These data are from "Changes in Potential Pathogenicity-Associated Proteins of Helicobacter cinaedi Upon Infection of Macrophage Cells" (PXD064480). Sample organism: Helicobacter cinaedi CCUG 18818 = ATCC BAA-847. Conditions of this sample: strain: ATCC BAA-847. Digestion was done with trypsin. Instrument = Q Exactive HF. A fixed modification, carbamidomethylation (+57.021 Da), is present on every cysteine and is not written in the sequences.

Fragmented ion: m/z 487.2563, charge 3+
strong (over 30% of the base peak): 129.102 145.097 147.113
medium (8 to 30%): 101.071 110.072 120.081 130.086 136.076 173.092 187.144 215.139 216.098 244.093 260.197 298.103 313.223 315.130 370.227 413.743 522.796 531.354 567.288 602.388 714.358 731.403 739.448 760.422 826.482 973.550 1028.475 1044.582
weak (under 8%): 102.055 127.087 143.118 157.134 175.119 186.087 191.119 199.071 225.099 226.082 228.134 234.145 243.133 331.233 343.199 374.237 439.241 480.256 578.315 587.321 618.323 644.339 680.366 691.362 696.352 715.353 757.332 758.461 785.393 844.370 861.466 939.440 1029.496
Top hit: TANEAFSHASLAIK
Estimated probability: 0.99
Lower-ranked matches: none found
Chemical formula: C64H102N18O21
Bond coverage: 11 of 13
Protein's organism: Helicobacter cinaedi
Neutral mass: 1458.747 Da
Specificity: one end was not made by the enzyme
Ion assignments: 102.06: imm E, 110.07: imm H, 120.08: imm F, 129.10: y1-H2O, 130.09: y1-NH3, 145.10: a2, 147.11: y1, 173.09: b2, 186.09: internal AN, 216.10: internal NE-CO, 225.10: internal SH, 226.08: internal NE-H2O, 244.09: internal NE, 260.20: y2, 313.22: y3-H2O, 315.13: internal ANE, 331.23: y3, 343.20: internal ASLA, 370.23: y7++, 413.74: y8++, 522.80: y10++, 531.35: y5, 578.32: y11-H2O++, 587.32: y11++, 602.39: y6, 644.34: y12++, 739.45: y7, 826.48: y8, 973.55: y9, 1044.58: y10